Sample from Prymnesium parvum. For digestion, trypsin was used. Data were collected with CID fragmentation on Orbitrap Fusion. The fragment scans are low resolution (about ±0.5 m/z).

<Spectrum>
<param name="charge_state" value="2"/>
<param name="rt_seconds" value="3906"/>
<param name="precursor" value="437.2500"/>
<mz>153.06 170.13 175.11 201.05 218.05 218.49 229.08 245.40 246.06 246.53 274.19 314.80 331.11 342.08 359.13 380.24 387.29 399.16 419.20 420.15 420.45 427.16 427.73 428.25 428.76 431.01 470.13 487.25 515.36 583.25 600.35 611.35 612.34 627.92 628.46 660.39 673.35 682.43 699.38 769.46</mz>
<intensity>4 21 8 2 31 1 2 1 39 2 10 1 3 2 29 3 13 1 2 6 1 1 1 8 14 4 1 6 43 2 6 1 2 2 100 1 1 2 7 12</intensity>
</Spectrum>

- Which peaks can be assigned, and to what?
  - 175.11: y1
- 218.05: a2
- 229.08: b2-NH3
- 246.06: b2
- 274.19: y2
- 331.11: a3
- 359.13: b3
- 380.24: y6^2
- 387.29: y3
- 428.25: p-H2O^2
- 487.25: b4
- 515.36: y4
- 600.35: b5
- 628.46: y5
- 699.38: b6

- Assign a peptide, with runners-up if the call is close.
  NMLQIVR
Posterior probability: 99%

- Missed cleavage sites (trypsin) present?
  No, none.

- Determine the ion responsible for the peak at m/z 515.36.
  The peak at m/z 515.36 comes from y4, that is, the last 4 residues (QIVR), charge 1+.

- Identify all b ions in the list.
  b2, b3, b4, b5 and b6.